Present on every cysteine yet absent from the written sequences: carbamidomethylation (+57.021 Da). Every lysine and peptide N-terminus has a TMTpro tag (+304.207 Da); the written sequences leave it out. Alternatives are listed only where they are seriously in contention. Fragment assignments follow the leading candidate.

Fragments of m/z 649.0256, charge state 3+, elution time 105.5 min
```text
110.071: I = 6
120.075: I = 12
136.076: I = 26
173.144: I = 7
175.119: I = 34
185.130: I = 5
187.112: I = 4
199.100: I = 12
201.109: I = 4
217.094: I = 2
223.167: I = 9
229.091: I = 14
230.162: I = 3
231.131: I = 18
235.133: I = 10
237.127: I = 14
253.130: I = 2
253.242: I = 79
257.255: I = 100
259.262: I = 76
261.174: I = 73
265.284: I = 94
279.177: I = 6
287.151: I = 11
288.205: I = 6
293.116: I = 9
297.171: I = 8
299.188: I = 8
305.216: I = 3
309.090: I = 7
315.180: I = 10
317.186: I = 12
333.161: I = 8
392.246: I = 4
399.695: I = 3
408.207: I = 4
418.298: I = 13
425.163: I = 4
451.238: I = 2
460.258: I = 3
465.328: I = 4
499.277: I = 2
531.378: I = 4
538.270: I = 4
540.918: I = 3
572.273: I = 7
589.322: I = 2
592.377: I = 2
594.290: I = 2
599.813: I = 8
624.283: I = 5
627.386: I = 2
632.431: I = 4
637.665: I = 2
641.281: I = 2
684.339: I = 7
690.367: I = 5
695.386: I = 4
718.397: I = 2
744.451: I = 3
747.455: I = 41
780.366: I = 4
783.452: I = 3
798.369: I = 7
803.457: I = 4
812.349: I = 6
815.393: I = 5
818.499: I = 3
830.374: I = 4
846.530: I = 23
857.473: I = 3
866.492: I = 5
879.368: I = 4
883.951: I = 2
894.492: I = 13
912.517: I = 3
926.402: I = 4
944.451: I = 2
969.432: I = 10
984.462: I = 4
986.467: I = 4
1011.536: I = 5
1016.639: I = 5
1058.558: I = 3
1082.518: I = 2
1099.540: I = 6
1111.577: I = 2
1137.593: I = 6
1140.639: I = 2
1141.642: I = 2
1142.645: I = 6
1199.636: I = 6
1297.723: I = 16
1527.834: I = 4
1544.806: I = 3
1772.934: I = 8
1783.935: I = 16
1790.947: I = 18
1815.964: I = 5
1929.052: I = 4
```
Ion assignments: 175.119 y1; 460.258 y3; 815.393 y6; 408.207 y6²⁺; 986.467 y8; 1099.540 y9; 599.813 y10²⁺; 418.298 b1; 531.378 b2; 632.431 b3; 747.455 b4; 846.530 b5; 1016.639 b7; 572.273 y4-NH3; 798.369 y6-NH3; 399.695 y6-NH3²⁺; 969.432 y8-NH3; 1082.518 y9-NH3; 305.216 cleaved tag
ID: IITDVIGNPEEERR
Reliability: 99%
Alternatives: nothing close
Theoretical neutral mass: 1944.0601 Da
Intensity explained: 17%
Residues whose order the peaks leave open: P9-E11, E12-R13

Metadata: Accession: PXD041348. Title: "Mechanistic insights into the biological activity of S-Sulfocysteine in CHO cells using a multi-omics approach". Organism: Cricetulus griseus. Sample details: run type: fraction series; strain: CHO-K1 GS; material: cells; extract: tryptic peptides, high pH reversed-phase fraction; fraction: fraction 2. Peptides were produced with trypsin as the protease. Data acquired on timsTOF Pro.